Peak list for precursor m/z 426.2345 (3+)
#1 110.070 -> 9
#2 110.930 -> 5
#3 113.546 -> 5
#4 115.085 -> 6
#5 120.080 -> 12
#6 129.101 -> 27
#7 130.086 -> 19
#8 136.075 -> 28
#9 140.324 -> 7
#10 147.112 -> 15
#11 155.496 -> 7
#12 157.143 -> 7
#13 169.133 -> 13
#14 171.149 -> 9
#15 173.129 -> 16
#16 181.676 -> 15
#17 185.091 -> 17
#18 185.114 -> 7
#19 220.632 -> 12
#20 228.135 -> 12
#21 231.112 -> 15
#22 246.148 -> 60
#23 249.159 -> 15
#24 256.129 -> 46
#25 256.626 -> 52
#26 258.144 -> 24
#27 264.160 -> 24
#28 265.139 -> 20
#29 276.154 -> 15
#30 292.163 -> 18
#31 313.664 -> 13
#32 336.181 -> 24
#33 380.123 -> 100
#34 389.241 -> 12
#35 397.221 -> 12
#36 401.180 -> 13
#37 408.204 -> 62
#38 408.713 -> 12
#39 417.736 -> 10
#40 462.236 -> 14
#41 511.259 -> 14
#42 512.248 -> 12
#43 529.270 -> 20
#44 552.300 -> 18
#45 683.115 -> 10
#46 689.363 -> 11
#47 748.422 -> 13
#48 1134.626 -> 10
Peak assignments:
mz,ion
147.112,y1 +K
276.154,y2 +E
389.241,y3 +L
552.300,y4 +Y
748.422,y6 +PV
529.270,b4
265.139,b4^2
313.664,b5^2 +P
129.101,y1-H2O
130.086,y1-NH3
258.144,y2-H2O
397.221,b3-NH3
511.259,b4-H2O
512.248,b4-NH3
256.626,b4-NH3^2
136.075,imm Y
Hits: {"KREDPVYLEK": "99%"}
PTMs: none
Molecular formula: C57H93N15O18
Calculated mass: 1275.6823 Da
Precursor mass error: -0.5 ppm
Matched intensity: 34%
Neutral mass: 1275.682 Da

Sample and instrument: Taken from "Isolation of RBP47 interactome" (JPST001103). Derived from Arabidopsis thaliana. Sample conditions: material: leaf; extract: anti-GFP immunoprecipitate, on-bead tryptic digest. Protein cleavage by trypsin. Instrument | LTQ Orbitrap.